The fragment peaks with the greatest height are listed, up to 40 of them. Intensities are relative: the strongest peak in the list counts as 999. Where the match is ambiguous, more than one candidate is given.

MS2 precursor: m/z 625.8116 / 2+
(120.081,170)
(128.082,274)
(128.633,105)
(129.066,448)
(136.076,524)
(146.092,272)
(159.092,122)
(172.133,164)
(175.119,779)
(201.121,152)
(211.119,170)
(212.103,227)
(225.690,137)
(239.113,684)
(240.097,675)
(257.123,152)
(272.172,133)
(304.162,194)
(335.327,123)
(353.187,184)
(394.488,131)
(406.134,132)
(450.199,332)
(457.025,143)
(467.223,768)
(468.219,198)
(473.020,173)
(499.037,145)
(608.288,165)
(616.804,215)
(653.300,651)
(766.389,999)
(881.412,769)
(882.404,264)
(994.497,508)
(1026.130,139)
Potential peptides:
* QQIDLWYER [0.99]
Modified residues: none | Formula: C57H83N15O17 | Error: -0.4 ppm | Intensity explained: 65% | Cleavages seen: 7 of 8 | Protein match: Uncharacterized protein (GCM10007049_04450, A0A918UJ09) | Residues: 297-305 | Protein's organism: Echinicola pacifica | Precursor neutral mass: 1249.609 Da | Order taken from the database: none
Explained peaks: {"imm Y": 136.076, "imm W": 159.092, "y(1)": 175.119, "b(2)-H2O": 239.113, "b(2)-NH3": 240.097, "b(2)": 257.123, "y(2)": 304.162, "y(3)-NH3": 450.199, "y(3)": 467.223, "parent-H2O(2+)": 616.804, "y(4)": 653.300, "y(5)": 766.389, "y(6)": 881.412, "y(7)": 994.497}

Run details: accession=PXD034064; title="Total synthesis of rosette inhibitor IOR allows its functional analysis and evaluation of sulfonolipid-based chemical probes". Cleavage enzyme: trypsin.